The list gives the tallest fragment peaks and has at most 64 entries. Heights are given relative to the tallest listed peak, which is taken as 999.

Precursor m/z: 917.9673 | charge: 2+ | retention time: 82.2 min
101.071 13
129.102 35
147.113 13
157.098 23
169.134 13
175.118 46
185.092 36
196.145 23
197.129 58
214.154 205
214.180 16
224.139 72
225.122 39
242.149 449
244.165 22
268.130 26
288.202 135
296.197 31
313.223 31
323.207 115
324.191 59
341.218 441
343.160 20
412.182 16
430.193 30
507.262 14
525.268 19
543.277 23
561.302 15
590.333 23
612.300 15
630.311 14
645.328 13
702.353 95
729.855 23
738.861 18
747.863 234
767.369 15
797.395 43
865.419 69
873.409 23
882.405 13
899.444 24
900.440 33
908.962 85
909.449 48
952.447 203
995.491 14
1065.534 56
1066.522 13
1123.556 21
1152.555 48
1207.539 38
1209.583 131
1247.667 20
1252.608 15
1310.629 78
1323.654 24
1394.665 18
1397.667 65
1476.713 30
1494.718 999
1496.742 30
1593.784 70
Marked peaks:
- a1, 101.07
- internal PS-CO, 157.10
- internal VP-CO, 169.13
- y1, 175.12
- internal PS, 185.09
- internal VP, 197.13
- a2, 214.15
- b2-H2O, 224.14
- b2-NH3, 225.12
- b2, 242.15
- y2, 288.20
- a3, 313.22
- b3-H2O, 323.21
- b3-NH3, 324.19
- b3, 341.22
- internal PSTG, 343.16
- internal PSTGS, 430.19
- internal PSTGSI, 543.28
- y5, 645.33
- y6, 702.35
- y14-H2O²⁺, 738.86
- y14²⁺, 747.86
- y15²⁺, 797.40
- y7, 865.42
- prec-H2O²⁺, 908.96
- prec-NH3²⁺, 909.45
- y8, 952.45
- y9, 1065.53
- y10, 1152.56
- y11, 1209.58
- y12, 1310.63
- y13, 1397.67
- y14-H2O, 1476.71
- y14, 1494.72
- y15, 1593.78
Hits:
1. QLVPSTGSISYGNQDLR | 0.99
Modified residues: none
Formula: C78H127N23O28
Monoisotopic mass: 1833.9221 Da
Backbone bonds with an ion: 13 of 16
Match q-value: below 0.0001
Precursor neutral mass: 1833.920 Da

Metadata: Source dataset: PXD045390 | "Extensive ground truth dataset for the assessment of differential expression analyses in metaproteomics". The digest was prepared with trypsin. Instrument used: Orbitrap Exploris 480. Fragmentation used: HCD.